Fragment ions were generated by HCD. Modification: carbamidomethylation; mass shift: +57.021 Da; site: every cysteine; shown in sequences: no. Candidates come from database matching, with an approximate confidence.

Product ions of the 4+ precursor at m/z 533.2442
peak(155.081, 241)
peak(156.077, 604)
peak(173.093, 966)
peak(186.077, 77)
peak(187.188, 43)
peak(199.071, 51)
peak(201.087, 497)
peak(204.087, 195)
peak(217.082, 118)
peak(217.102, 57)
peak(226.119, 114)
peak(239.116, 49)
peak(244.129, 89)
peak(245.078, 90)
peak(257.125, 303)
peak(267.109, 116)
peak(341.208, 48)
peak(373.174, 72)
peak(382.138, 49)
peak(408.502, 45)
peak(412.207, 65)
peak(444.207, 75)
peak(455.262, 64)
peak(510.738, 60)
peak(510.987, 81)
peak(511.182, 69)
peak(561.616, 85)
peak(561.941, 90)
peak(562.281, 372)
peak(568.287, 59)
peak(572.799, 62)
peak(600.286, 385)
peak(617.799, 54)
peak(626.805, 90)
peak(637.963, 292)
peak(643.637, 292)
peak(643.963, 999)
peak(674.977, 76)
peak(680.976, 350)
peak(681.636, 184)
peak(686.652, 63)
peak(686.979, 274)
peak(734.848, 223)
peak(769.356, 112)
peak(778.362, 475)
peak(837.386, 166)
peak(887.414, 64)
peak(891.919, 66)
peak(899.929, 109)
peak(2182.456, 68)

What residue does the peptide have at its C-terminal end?
H, histidine.

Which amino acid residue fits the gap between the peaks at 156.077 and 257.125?
The observed gap, 101.048, agrees with the residue mass of threonine (T), 101.048.

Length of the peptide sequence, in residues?
The peptide is 18 residues long.

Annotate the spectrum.
156.08 y1
173.09 a2
199.07 int(SQ[+0.9840]-18)
201.09 b2
217.08 int(SQ[+0.9840])
239.12 y2-18
244.13 int(DK)
257.13 y2
267.11 int(EH)
561.94 y14^3+
562.28 y9^2+
600.29 y15^3+
617.80 y10-18^2+
626.81 y10^2+
643.96 y16^3+
686.98 y17^3+
734.85 y12^2+
769.36 y13-18^2+
778.36 y13^2+
899.93 y15^2+

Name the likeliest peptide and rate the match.
AEMDKSSQ[+0.9840]ETQRSEHKTH (prob. 99%)